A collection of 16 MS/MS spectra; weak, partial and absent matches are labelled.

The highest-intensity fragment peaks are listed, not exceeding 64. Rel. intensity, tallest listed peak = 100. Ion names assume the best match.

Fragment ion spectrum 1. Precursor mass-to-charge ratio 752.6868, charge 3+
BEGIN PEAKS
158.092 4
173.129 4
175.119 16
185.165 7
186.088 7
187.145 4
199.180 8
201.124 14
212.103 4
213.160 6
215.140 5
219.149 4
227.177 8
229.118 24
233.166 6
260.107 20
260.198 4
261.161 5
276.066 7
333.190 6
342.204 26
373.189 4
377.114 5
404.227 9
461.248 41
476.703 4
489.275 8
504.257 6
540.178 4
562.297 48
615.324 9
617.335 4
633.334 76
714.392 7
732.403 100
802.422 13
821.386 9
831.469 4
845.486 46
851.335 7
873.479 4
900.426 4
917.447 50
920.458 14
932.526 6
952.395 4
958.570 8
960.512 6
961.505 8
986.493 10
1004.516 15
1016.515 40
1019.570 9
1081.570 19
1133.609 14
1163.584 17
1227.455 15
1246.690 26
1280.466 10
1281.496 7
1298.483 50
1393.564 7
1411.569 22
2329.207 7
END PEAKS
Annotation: 175.119: y1, 333.190: y3, 404.227: y4, 461.248: y5, 562.297: y6, 633.334: y7, 732.403: y8, 845.486: y9, 958.570: y10, 215.140: b2, 952.395: b9, 1227.455: b11, 1298.483: b12, 1411.569: b13, 158.092: y1-17, 615.324: y7-18, 714.392: y8-18, 1280.466: b12-18, 1393.564: b13-18, 187.145: a2, 185.165: internal IV-28, 199.180: internal LI-28, 213.160: internal IV, 227.177: internal LI, 276.066: internal C[+57.0215]D, 377.114: internal TC[+57.0215]D, 540.178: internal YTC[+57.0215]D
First choice: LTGDN[+0.9840]GEYTC[+57.0215]DALIVATGASAR, probability 90%
Modified residues: deamidation on N5 and carbamidomethylation on C10 | Source protein: Thioredoxin reductase (trxB, A0A7H8UIK8)

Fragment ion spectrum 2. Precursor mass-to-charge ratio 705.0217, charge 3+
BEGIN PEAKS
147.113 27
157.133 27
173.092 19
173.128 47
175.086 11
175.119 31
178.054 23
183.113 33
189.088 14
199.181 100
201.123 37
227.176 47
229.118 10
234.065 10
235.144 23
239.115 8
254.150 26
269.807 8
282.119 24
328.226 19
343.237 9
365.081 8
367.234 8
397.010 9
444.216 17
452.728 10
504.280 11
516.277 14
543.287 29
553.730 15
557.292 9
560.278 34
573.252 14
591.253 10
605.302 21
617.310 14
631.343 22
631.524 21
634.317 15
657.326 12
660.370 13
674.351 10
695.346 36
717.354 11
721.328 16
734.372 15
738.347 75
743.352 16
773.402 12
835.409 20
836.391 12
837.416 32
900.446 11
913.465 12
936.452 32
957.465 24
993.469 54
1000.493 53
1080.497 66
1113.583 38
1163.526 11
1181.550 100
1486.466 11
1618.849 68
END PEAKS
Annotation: 147.113: y1, 504.280: y4, 738.347: y6, 837.416: y7, 201.123: b2, 1000.493: b10, 1113.583: b11, 557.292: b11^2+, 674.351: y6-64, 721.328: y6-17, 183.113: b2-18, 254.150: b3-18, 173.128: a2
First choice: VTAVEAKEDGIYVSM[+15.9949]EGK[+43.0058]K, probability 35% or something else, probability 65%

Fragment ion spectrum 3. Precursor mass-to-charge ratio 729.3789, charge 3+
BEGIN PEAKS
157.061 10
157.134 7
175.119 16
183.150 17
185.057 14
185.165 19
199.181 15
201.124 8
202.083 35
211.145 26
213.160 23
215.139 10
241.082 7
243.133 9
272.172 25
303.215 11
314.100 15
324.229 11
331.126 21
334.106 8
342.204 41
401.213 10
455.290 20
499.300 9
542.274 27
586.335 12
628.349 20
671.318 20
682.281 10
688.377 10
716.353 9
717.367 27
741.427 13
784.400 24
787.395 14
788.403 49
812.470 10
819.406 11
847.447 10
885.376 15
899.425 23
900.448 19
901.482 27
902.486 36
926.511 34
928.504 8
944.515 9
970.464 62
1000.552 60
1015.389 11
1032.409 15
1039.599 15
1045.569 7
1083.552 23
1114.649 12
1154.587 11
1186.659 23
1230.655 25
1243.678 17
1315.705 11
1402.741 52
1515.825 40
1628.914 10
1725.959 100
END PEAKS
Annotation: 499.300: y4, 628.349: y5, 741.427: y6, 812.470: y7, 926.511: y8, 1039.599: y9, 1186.659: y10, 1315.705: y11, 1402.741: y12, 1515.825: y13, 1628.914: y14, 1725.959: y15, 202.083: b2, 331.126: b3, 185.057: b2-17, 314.100: b3-17, 324.229: internal PLL
First choice: SNEEPLLSEFINAIESHKK isolated at M+1, probability 99%
Modified residues: none | Source protein: Cytosine-specific methyltransferase (HWQ14_02120, A0A7H8UAQ8)

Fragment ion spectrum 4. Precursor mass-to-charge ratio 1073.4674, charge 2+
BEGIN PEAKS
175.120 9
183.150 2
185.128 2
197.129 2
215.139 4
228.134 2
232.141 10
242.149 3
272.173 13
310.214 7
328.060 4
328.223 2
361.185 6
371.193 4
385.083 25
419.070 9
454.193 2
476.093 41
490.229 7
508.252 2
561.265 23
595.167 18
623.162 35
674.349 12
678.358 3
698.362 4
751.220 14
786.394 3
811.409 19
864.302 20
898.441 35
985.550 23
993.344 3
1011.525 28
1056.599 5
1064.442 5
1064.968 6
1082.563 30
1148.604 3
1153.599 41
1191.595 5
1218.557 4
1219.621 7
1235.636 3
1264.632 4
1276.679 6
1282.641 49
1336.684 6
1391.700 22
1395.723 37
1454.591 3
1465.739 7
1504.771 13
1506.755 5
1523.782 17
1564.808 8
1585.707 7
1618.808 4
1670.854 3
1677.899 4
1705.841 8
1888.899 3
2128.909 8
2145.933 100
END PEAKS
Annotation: 175.120: y1, 232.141: y2, 361.185: y3, 490.229: y4, 561.265: y5, 674.349: y6, 811.409: y7, 898.441: y8, 1011.525: y9, 1082.563: y10, 1153.599: y11, 1282.641: y12, 1395.723: y13, 698.362: y13^2+, 1523.782: y14, 1670.854: y15, 419.070: b3, 476.093: b4, 623.162: b5, 751.220: b6, 864.302: b7, 993.344: b8, 1264.632: y12-18, 1506.755: y14-17, 1454.591: b13-18, 595.167: a5, 1064.968: prec-17^2+, 2145.933: prec, 185.128: internal AL, 242.149: internal QL, 371.193: internal QLE
First choice: C[+39.9949]DC[+57.0215]GFQLEAALSHIAEEGR, probability 75% or something else, probability 25%

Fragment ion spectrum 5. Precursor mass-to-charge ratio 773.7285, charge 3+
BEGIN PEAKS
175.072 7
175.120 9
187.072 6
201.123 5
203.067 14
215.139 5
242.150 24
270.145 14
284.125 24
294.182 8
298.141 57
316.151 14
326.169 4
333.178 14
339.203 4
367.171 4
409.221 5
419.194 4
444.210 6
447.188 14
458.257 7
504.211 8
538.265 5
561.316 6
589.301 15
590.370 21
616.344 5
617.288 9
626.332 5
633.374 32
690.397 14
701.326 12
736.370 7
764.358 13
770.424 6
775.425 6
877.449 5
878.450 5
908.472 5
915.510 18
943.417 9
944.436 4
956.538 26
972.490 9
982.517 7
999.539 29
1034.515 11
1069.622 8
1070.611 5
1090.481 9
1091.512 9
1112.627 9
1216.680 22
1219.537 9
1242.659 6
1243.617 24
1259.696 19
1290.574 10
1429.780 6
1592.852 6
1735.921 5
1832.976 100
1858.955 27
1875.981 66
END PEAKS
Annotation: 294.182: y2, 633.374: y5, 999.539: y9, 1112.627: y10, 1259.696: y11, 1592.852: y14, 1875.981: y17, 203.067: b2, 316.151: b3, 444.210: b4, 616.344: y5-17, 982.517: y9-17, 1242.659: y11-17, 1858.955: y17-17, 298.141: b3-18, 175.072: a2, 284.125: internal PGE, 339.203: internal LQP, 367.171: internal GTAH, 447.188: internal PGEY, 504.211: internal PGEYG
First choice: DSLQPGEYGLFLGTAHPAK[+43.0058]FK, probability 90%
Modified residues: carbamylation on K19 | Source protein: Threonine synthase (thrC, A0A7H8UA91)

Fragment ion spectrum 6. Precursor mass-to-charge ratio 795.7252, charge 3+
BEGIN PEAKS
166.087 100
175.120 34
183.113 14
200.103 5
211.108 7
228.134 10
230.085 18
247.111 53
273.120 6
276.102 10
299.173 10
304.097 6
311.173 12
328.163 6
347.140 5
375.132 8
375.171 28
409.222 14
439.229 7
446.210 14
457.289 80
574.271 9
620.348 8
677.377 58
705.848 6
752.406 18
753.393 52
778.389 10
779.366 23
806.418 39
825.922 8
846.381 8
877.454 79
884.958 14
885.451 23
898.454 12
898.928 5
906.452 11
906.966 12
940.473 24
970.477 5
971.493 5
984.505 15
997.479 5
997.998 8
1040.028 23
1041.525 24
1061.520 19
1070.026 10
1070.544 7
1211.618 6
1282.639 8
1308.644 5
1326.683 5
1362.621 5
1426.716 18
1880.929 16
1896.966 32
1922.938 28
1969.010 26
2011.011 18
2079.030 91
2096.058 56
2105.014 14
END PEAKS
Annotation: 175.120: y1, 457.289: y4, 620.348: y5, 677.377: y6, 806.418: y7, 877.454: y8, 439.229: y8^2+, 1211.618: y10, 1426.716: y12, 906.452: y16^2+, 970.477: y17^2+, 2011.011: y18, 1070.026: y19^2+, 247.111: b2, 375.171: b3, 446.210: b4, 574.271: b5, 846.381: b8, 1308.644: y11-17, 825.922: y14-17^2+, 1922.938: y17-17, 997.479: y18-17^2+, 1061.520: y19-17^2+, 183.113: b2-64, 311.173: b3-64, 200.103: internal QA, 273.120: internal QGS, 276.102: internal M[+15.9949]Q, 328.163: internal QAQ, 347.140: internal M[+15.9949]QA
First choice: VM[+15.9949]QAQGSQLTNK[+43.0058]YAEGYPGKR, probability 90%
Modified residues: oxidation on M2 and carbamylation on K12

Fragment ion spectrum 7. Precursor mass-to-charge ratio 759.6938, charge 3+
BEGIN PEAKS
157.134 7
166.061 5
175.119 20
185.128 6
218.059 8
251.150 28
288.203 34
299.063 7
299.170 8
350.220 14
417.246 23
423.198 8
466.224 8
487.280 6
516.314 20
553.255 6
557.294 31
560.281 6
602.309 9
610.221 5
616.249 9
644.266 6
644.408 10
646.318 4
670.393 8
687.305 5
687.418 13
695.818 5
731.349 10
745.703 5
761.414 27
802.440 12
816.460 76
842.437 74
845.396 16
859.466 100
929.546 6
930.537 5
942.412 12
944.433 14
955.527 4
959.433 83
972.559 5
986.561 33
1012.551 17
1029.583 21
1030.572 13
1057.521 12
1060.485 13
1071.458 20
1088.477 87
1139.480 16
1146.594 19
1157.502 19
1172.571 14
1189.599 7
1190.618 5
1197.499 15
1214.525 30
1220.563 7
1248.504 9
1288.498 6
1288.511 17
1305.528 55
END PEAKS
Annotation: 175.119: y1, 288.203: y2, 417.246: y3, 516.314: y4, 687.418: y5, 802.440: y6, 859.466: y7, 972.559: y8, 1029.583: y9, 1189.599: y10, 251.150: b2, 350.220: b3, 487.280: b4, 602.309: b5, 731.349: b6, 845.396: b7, 423.198: b7^2+, 959.433: b8, 1088.477: b9, 1248.504: b10, 1305.528: b11, 670.393: y5-17, 842.437: y7-17, 955.527: y8-17, 1012.551: y9-17, 1172.571: y10-17, 942.412: b8-17, 1071.458: b9-17, 616.249: b10-17^2+, 1288.498: b11-17, 644.266: b11-18^2+, 1060.485: a9, 218.059: internal C[+57.0215]G
First choice: LHVHDENNEC[+57.0215]GIGDK[+43.0058]VEIR, probability 90%
Modified residues: carbamidomethylation on C10 and carbamylation on K15 | Source protein: Small ribosomal subunit protein uS17 (rpsQ, A0A0A6G074)

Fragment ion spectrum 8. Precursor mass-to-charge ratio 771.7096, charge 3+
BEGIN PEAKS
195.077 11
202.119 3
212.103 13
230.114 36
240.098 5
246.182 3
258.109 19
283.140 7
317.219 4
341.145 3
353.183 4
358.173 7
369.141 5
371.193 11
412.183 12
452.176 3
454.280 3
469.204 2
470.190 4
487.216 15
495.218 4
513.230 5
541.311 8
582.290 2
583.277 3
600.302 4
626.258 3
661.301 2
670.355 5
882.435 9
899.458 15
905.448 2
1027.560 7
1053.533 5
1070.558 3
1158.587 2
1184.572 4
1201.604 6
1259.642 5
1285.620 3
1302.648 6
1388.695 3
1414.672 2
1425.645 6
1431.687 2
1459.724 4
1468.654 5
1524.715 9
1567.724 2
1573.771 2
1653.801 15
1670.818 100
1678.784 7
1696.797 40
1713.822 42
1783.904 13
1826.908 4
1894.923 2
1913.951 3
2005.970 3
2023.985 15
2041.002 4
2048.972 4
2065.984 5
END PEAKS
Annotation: none
First choice: no confident match

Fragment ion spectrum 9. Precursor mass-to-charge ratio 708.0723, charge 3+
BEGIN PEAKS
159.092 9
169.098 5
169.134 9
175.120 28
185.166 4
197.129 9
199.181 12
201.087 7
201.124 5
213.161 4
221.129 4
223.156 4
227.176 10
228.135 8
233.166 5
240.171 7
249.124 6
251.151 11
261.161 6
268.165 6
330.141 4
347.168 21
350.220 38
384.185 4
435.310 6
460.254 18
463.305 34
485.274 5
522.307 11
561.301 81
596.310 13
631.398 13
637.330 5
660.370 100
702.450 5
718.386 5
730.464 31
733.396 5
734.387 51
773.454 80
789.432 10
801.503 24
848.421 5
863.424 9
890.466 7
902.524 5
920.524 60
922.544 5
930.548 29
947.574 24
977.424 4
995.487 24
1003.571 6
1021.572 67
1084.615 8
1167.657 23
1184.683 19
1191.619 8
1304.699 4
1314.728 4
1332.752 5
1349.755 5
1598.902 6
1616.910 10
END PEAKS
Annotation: none
First choice: no confident match

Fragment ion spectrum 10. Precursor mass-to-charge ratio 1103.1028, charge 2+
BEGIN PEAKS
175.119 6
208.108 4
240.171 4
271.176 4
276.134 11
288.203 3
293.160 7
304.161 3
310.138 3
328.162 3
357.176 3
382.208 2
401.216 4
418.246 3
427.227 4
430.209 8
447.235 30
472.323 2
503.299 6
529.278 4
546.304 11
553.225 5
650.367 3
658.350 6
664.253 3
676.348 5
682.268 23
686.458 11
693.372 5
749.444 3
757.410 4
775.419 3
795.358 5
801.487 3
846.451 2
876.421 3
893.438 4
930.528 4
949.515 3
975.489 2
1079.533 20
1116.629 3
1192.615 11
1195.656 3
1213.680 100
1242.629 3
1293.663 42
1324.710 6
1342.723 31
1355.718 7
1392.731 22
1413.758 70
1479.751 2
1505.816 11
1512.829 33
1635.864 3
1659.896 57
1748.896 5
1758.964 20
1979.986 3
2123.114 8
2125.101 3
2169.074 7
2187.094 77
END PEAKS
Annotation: 175.119: y1, 288.203: y2, 472.323: y4, 686.458: y6, 801.487: y7, 930.528: y8, 1116.629: y10, 1213.680: y11, 1342.723: y12, 1413.758: y13, 1512.829: y14, 1659.896: y15, 1758.964: y16, 276.134: b2, 447.235: b3, 546.304: b4, 693.372: b5, 271.176: y2-17, 1324.710: y12-18, 430.209: b3-17, 529.278: b4-17, 676.348: b5-17, 775.419: b6-17, 846.451: b7-17, 975.489: b8-17, 418.246: internal K[+43.0058]VF
First choice: FQK[+43.0058]VFVAEPSVEDTIAILR, probability 90%
Modified residues: carbamylation on K3

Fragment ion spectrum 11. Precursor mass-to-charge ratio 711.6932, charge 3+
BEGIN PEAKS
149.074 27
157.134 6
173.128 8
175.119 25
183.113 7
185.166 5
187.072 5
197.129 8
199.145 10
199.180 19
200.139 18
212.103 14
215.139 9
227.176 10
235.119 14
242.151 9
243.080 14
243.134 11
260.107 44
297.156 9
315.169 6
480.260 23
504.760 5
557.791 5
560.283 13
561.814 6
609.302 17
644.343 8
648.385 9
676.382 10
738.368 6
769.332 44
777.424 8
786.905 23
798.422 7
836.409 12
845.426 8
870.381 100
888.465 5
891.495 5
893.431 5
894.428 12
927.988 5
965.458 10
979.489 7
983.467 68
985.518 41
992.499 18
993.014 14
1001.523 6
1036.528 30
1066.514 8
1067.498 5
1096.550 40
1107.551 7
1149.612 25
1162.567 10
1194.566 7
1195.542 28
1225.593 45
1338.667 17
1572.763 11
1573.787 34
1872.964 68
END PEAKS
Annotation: 175.119: y1, 480.260: y4, 609.302: y5, 769.332: y6, 870.381: y7, 983.467: y8, 1096.550: y9, 1225.593: y10, 1338.667: y11, 738.368: y12^2+, 786.905: y13^2+, 1872.964: y16, 260.107: b2, 560.283: b5, 1036.528: b9, 1149.612: b10, 979.489: b17^2+, 965.458: y8-18, 927.988: y16-18^2+, 992.499: y17-17^2+, 243.080: b2-17, 197.129: internal LT-18, 199.180: internal LL-28, 200.139: internal AK, 215.139: internal LT, 227.176: internal LL, 235.119: internal PH, 243.134: internal LE
First choice: MQTAKPHLELLTC[+57.0215]EAAYR isolated at M+1, probability 99%
Modified residues: carbamidomethylation on C13

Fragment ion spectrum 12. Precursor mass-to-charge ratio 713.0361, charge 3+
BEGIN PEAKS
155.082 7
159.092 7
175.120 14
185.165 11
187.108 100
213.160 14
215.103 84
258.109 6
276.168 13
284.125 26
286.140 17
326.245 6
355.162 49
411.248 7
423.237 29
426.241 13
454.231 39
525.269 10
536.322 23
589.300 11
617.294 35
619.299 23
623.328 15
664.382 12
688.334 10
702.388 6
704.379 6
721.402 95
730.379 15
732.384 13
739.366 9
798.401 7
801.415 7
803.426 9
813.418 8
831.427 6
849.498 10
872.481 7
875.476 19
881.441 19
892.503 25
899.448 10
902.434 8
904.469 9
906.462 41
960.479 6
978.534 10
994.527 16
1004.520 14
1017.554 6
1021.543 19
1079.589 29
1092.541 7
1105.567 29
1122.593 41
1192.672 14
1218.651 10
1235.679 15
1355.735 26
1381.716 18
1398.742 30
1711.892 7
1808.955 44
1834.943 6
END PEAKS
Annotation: 175.120: y1, 276.168: y2, 423.237: y3, 536.322: y4, 664.382: y5, 721.402: y6, 892.503: y7, 1021.543: y8, 1122.593: y9, 1235.679: y10, 1398.742: y11, 215.103: b2, 286.140: b3, 739.366: b8, 902.434: b9, 704.379: y6-17, 875.476: y7-17, 1004.520: y8-17, 1105.567: y9-17, 1218.651: y10-17, 1381.716: y11-17, 1834.943: y16-17, 187.108: a2, 155.082: internal PG, 258.109: internal GEA, 284.125: internal PGE, 355.162: internal APGE, 454.231: internal PGEAV, 617.294: internal PGEAVY
First choice: DVAPGEAVYITEK[+43.0058]GQLFTR, probability 90%
Modified residues: carbamylation on K13 | Source protein: Amidophosphoribosyltransferase (purF, A0A2T4XWX2)

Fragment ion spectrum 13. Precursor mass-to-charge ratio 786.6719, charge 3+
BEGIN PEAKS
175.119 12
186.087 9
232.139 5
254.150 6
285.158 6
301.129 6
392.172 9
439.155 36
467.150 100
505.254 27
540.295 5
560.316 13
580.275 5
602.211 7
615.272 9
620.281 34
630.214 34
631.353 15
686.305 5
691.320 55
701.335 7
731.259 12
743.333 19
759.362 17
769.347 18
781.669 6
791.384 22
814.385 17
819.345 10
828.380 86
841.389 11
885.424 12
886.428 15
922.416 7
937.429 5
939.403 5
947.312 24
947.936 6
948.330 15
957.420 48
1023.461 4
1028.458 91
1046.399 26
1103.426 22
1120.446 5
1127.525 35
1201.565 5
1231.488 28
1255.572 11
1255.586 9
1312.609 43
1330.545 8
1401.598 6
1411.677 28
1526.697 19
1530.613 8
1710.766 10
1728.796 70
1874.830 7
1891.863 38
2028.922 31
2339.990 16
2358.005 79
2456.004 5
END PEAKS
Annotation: 175.119: y1, 232.139: y2, 392.172: y3, 505.254: y4, 620.281: y5, 691.320: y6, 828.380: y7, 957.420: y8, 1028.458: y9, 1127.525: y10, 1255.586: y11, 1312.609: y12, 1411.677: y13, 1526.697: y14, 814.385: y15^2+, 1728.796: y16, 1891.863: y17, 2028.922: y18, 467.150: b3, 630.214: b4, 731.259: b5, 1046.399: b8, 1103.426: b9, 1231.488: b10, 1330.545: b11, 1401.598: b12, 939.403: y8-18, 1710.766: y16-18, 1874.830: y17-17, 937.429: y17-18^2+, 439.155: a3, 2358.005: prec, 186.087: internal GQ, 285.158: internal VGQ, 301.129: internal HY
First choice: C[+39.9949]WHYTTDVGQVAEHADIC[+57.0215]GR, probability 70% or something else, probability 30%

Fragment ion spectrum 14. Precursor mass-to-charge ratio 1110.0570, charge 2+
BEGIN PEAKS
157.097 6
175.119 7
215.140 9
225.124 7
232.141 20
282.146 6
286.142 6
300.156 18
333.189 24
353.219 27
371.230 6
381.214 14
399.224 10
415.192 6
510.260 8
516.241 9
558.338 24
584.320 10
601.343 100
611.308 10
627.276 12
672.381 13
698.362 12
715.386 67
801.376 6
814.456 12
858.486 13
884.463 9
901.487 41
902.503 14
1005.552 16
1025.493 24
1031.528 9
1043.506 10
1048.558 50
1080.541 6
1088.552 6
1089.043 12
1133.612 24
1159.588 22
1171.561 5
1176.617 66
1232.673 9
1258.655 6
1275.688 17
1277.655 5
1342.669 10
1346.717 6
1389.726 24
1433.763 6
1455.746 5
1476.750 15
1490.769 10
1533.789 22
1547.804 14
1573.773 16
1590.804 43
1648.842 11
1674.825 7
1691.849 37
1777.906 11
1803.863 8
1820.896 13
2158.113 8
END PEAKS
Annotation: 175.119: y1, 232.141: y2, 333.189: y3, 601.343: y5, 715.386: y6, 814.456: y7, 901.487: y8, 1048.558: y9, 1176.617: y10, 1275.688: y11, 1389.726: y12, 1476.750: y13, 1533.789: y14, 1590.804: y15, 1691.849: y16, 1820.896: y17, 300.156: b3, 399.224: b4, 1043.506: b11, 1171.561: b12, 584.320: y5-17, 698.362: y6-17, 884.463: y8-17, 1031.528: y9-17, 1159.588: y10-17, 1258.655: y11-17, 1573.773: y15-17, 1674.825: y16-17, 1803.863: y17-17, 225.124: b2-18, 282.146: b3-18, 381.214: b4-18, 510.260: b5-18, 611.308: b6-18, 1025.493: b11-18, 215.140: a2, 371.230: a4, 157.097: internal GV, 286.142: internal GVE
First choice: EIGVETGGSNVQFSVNPK[+43.0058]TGR, probability 90%
Modified residues: carbamylation on K18

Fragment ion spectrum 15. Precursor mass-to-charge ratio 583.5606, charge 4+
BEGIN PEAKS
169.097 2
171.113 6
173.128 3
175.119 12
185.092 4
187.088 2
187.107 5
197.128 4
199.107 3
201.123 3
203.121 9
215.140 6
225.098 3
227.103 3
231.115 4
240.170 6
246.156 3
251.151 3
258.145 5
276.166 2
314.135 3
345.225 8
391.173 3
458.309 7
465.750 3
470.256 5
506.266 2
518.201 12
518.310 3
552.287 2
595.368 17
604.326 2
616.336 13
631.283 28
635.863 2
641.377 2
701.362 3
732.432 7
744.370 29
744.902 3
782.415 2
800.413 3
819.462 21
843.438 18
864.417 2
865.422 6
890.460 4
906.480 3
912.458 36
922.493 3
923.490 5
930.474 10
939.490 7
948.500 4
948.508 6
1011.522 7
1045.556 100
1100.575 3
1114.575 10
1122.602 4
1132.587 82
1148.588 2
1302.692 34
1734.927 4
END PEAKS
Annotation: 175.119: y1, 246.156: y2, 345.225: y3, 458.309: y4, 595.368: y5, 732.432: y6, 819.462: y7, 948.500: y8, 1045.556: y9, 1132.587: y10, 616.336: y11^2+, 1302.692: y12, 744.902: y14^2+, 518.201: b4, 631.283: b5, 744.370: b6, 843.438: b7, 930.474: b8, 1100.575: b10, 800.413: b15^2+, 465.750: y8-18^2+, 1114.575: y10-18, 912.458: b8-18, 1011.522: b9-18, 506.266: b9-18^2+, 169.097: internal VS-18, 171.113: internal VA, 185.092: internal SP, 187.107: internal VS, 199.107: internal PE-28, 225.098: internal SH, 227.103: internal PE, 251.151: internal HL, 258.145: internal SVA, 314.135: internal SPE
First choice: [+43.0058]-SYSHLLVSVAVSPESHHLVAR, probability 70% or something else, probability 30%

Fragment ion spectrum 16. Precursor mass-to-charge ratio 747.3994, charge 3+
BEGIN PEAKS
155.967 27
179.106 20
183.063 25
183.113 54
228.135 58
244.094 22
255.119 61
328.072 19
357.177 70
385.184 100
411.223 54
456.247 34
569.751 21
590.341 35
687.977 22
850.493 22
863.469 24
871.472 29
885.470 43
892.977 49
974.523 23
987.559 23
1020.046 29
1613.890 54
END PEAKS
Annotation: 590.341: y4, 850.493: y6, 987.559: y7, 892.977: y14^2+, 228.135: b2, 357.177: b3, 456.247: b4
First choice: LNEVQAQELIDHFIMK[+43.0058]IR, probability 35% or something else, probability 65%

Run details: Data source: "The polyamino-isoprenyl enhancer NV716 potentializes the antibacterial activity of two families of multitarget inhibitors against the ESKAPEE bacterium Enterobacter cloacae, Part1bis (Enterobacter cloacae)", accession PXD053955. The material is from Enterobacter cloacae. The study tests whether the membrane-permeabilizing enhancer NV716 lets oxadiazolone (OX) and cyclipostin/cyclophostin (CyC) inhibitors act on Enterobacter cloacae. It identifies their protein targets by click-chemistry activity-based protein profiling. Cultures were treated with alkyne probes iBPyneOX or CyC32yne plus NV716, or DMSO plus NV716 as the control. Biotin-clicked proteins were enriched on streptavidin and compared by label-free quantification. Digestion enzyme: trypsin. The instrument used was Q Exactive Plus. The software merged each recognised isotope cluster into one peak at charge 1.